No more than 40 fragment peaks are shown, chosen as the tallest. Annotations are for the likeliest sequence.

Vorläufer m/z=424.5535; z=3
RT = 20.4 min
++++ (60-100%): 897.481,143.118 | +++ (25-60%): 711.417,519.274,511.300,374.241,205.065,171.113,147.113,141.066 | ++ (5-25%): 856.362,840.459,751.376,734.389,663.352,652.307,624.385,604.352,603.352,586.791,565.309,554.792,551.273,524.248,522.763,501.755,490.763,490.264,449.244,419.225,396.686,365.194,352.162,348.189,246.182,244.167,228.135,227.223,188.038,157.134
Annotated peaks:
ion	m/z
y1 +K	147.113
y2 +V	246.182
y4 +GA	374.241
y5 +H	511.300
y6 +L	624.385
y7 +S	711.417
y8 +E	840.459
y9 +G	897.481
y9²⁺	449.244
y10²⁺ +M(ox)	522.763
y11²⁺ +G	551.273
y12²⁺ +A	586.791
b2 +VA	171.113
b3 +G	228.135
y10-CH4SO²⁺	490.763
y11-CH4SO²⁺	519.274
y12-CH4SO²⁺	554.792
a2	143.118
internal-GM(ox)	205.065
internal-HGAV	365.194
Matches: {"VAGM(ox)GESLHGAVK": 0.99}
PTMs: oxidation on M4
Error: +3.7 ppm
Share of listed intensity explained: 70%
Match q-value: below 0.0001
From protein: Myosin-9a isoform X1 (myh9a, A0A8M2BD16)
Residues: 629-641

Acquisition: The analysed material came from Danio rerio. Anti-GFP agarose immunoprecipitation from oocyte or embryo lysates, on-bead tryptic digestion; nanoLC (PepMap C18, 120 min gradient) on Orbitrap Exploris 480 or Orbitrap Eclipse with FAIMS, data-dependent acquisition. Proteolysis: trypsin. The fragments were produced by HCD.